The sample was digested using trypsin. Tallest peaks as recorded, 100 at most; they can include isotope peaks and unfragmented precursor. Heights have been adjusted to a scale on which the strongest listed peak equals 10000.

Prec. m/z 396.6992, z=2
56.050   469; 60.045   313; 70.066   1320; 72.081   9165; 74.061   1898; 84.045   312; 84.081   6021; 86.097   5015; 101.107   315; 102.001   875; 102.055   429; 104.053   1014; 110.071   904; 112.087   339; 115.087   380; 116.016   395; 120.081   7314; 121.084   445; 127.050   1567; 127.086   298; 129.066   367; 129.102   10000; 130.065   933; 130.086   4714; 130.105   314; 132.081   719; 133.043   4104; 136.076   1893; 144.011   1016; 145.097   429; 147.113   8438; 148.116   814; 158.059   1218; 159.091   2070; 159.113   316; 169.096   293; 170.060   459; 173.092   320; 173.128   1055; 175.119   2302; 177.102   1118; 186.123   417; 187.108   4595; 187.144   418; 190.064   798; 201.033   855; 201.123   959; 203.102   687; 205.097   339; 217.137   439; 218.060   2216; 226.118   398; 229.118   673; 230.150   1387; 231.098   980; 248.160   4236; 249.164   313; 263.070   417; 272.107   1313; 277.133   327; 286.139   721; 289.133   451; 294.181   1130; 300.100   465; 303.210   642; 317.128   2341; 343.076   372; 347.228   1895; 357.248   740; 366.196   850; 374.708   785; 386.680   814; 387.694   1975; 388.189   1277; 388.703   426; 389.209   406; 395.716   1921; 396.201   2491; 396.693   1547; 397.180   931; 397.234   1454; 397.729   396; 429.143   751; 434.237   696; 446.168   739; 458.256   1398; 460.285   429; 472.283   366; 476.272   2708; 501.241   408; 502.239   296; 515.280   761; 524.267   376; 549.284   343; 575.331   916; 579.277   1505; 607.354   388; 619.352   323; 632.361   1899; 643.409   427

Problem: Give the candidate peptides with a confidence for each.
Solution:
#1 C[Carbamidomethyl]GVEVTK (prob. 99%)

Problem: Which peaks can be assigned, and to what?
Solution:
| m/z | ion |
|---|---|
| 72.081 | imm(V) |
| 74.061 | imm(T) |
| 84.045 | imm(E-18) |
| 84.081 | imm(K-17) |
| 101.107 | imm(K) |
| 102.055 | imm(E) |
| 129.102 | y(1)-18 |
| 130.086 | y(1)-17 |
| 130.105 | y(1)-18 13C |
| 133.043 | a(1) |
| 147.113 | y(1) |
| 148.116 | y(1) 13C |
| 190.064 | a(2) |
| 218.060 | b(2) |
| 230.150 | y(2)-18 |
| 248.160 | y(2) |
| 249.164 | y(2) 13C |
| 286.139 | int. GVE |
| 289.133 | a(3) |
| 317.128 | b(3) |
| 347.228 | y(3) |
| 387.694 | p-18(2+) |
| 388.189 | p-17(2+) |
| 446.168 | b(4) |
| 458.256 | y(4)-18 |
| 476.272 | y(4) |
| 575.331 | y(5) |
| 632.361 | y(6) |

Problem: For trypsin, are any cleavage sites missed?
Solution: Missed sites: 0.

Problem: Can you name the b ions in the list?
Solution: b2, b3 and b4.

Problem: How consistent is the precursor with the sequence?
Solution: The calculated value is m/z 396.6996, and the resulting error is -1.1 ppm.

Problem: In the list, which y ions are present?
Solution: y1, y2, y3, y4, y5 and y6.